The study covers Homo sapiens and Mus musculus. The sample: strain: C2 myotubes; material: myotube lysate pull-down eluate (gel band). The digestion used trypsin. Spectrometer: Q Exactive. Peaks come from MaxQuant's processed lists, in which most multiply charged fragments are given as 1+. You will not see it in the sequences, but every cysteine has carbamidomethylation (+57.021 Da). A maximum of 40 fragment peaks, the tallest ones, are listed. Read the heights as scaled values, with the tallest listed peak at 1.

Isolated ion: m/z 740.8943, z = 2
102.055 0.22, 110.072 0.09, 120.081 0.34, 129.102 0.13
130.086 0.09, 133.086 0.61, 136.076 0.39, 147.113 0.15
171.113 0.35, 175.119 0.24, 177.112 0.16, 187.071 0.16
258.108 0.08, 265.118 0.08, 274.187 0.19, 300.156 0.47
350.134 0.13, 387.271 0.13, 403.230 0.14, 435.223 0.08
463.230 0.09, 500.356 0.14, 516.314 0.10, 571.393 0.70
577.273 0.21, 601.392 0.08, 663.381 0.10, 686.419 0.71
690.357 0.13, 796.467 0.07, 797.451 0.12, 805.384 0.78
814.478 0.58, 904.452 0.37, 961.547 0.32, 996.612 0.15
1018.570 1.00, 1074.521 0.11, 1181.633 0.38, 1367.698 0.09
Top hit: no reliable match
Measured neutral mass: 1479.774 Da